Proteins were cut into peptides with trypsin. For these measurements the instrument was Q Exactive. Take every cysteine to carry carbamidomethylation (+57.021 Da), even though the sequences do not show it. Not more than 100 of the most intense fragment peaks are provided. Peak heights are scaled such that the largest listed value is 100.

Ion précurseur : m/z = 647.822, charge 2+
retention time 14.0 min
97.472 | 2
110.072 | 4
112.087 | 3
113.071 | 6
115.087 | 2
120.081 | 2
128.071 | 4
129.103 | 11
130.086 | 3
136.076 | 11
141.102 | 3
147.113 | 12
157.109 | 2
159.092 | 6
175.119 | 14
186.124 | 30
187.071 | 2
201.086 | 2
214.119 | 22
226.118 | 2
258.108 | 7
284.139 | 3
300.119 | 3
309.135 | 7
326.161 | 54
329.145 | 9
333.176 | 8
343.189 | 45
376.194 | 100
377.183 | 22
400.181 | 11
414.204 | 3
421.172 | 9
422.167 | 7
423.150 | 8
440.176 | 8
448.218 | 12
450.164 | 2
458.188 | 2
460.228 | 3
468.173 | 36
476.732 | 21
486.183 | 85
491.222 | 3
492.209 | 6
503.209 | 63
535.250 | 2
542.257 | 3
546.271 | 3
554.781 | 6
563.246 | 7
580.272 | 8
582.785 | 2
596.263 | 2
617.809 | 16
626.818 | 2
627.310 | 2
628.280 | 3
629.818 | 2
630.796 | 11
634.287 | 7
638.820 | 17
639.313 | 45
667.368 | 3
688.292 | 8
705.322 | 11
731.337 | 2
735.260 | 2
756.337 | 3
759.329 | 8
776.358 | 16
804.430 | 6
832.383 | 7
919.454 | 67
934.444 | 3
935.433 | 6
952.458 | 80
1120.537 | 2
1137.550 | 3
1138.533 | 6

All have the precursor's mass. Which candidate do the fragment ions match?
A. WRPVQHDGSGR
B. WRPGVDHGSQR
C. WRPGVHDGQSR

Choose A, WRPVQHDGSGR. Matched b and y ions per candidate: 14 for A, 6 for B and 6 for C.

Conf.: confident
Assigned peaks:
110.07  H immonium
112.09  R-NH3 immonium
157.11  y1-H2O
159.09  W immonium
175.12  y1
326.16  b2-NH3
343.19  b2
376.19  y4
460.23  b7++
476.73  y9++
491.22  y5
546.27  y10-NH3++
554.78  y10++
628.28  y6
638.82  p-H2O++
639.31  p-NH3++
667.37  b5
756.34  y7
804.43  b6
919.45  b7
934.44  y9-H2O
935.43  y9-NH3
952.46  y9
1120.54  b10